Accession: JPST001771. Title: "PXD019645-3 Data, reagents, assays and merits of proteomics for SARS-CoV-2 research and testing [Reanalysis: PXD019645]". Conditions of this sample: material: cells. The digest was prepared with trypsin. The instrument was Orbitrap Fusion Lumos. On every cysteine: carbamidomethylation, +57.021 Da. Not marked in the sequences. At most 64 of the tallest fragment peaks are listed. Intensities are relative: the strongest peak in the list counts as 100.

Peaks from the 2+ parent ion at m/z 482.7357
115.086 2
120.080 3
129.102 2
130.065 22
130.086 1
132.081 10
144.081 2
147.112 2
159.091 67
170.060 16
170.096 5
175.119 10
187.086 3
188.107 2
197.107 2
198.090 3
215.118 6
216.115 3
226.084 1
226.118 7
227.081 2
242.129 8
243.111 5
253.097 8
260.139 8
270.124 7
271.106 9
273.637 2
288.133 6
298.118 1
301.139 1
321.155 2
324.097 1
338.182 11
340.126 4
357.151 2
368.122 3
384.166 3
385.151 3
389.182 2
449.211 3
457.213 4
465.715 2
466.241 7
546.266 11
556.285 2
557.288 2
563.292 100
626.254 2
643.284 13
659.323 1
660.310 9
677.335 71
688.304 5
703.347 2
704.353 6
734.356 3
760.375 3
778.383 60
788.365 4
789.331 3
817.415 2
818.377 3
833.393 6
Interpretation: WTNPQYR
Confidence in the match: 99%
Modifications: none
Formula: C44H61N13O12
Calculated monoisotopic mass: 963.4563 Da
Precursor error: +0.6 ppm
Explained intensity: 67%
Bond coverage: 6 of 6
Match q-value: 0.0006
Precursor neutral mass: 963.457 Da
Fragment assignments: 159.09: imm W; 175.12: y1; 226.12: int. PQ; 260.14: a2; 270.12: b2-H2O; 273.64: y4-NH3^2+; 288.13: b2; 321.16: y2-NH3; 338.18: y2; 384.17: b3-H2O; 385.15: b3-NH3; 389.18: int. PQY; 449.21: y3-NH3; 466.24: y3; 546.27: y4-NH3; 563.29: y4; 660.31: y5-NH3; 677.34: y5; 760.38: y6-H2O; 778.38: y6